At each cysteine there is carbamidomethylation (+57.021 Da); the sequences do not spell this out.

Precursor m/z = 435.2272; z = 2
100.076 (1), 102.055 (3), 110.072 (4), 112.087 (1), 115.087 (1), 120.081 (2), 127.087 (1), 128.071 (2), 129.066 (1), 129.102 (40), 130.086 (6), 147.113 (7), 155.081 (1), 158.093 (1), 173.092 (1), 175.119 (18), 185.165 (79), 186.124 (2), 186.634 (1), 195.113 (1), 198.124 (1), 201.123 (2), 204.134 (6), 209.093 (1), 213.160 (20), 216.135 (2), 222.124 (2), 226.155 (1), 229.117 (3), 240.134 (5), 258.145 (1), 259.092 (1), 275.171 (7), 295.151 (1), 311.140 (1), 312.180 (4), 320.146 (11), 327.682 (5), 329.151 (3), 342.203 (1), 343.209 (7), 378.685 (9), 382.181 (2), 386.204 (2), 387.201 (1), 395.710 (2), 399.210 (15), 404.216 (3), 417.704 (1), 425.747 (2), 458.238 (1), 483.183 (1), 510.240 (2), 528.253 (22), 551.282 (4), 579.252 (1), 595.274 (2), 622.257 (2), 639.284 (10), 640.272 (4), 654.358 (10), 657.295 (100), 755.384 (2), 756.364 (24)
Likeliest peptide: LVEESHR (almost certain, 99%)
PTMs: none
Share of listed intensity explained: 71%
Backbone bonds with an ion: 6 of 6
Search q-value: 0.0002
Marked peaks: 657.295 = y5+; 185.165 = a2+; 756.364 = y6+; 528.253 = y4+; 213.160 = b2+; 175.119 = y1+; 399.210 = y3+; 320.146 = y5-H2O++; 639.284 = y5-H2O+; 378.685 = y6++; 640.272 = y5-NH3+; 110.072 = imm(H); 312.180 = y2+; 102.055 = imm(E); 329.151 = y5++; 229.117 = int VE; 201.123 = int VE-CO; 510.240 = y4-H2O+; 382.181 = y3-NH3+; 158.093 = y1-NH3+; 342.203 = b3+; 112.087 = imm(R-NH3); 483.183 = int EESH; 259.092 = int EE; 295.151 = y2-NH3+

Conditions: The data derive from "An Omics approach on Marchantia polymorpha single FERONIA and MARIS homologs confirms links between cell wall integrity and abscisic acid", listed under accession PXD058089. Organism: Marchantia polymorpha. Conditions of this sample: run type: fraction series; material: thallus with rhizoids; pooled conditions: Tak-1, Tak-2, Mpfer-1, Mpmri-1; extract: strong cation exchange fractionation; fraction: SCX fraction 7. For digestion, trypsin was used. How were the spectra acquired? On Q Exactive Plus, using HCD.